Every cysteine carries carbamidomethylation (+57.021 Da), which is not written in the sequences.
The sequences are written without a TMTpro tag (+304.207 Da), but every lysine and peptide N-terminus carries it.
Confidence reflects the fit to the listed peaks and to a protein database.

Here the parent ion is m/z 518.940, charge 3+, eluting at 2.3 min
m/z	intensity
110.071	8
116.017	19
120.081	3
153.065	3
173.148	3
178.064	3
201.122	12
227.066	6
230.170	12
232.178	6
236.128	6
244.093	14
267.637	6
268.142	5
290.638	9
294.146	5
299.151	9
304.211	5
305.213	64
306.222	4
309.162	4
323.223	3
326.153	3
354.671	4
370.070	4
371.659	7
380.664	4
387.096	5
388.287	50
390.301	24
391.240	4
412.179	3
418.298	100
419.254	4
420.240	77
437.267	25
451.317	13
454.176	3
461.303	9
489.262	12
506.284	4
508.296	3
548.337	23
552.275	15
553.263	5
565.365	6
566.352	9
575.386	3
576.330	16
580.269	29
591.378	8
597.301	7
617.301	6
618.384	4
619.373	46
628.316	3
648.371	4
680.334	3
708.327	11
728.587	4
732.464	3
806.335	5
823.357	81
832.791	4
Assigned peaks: intact tag = 305.213 | b1+ = 420.240 | y1+ = 451.317 | y2+ = 548.337 | a2+ = 552.275 | b2+ = 580.269 | y3+ = 619.373 | a3+ = 680.334 | b3+ = 708.327 | y4+ = 732.464 | b4-NH3+ = 806.335 | b4+ = 823.357
Suggested sequence: DCQDIAN(-nh3)K
Estimated confidence: moderate, 70%
Measured neutral mass: 1553.798 Da

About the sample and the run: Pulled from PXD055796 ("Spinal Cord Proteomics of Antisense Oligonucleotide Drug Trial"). Organism(s): Homo sapiens. Recorded for this sample: run type: fraction series; material: spinal cord tissue; extract: high-pH reversed-phase peptide fraction; fraction: 57. Proteins were digested with trypsin. Measured on Orbitrap Astral (HCD).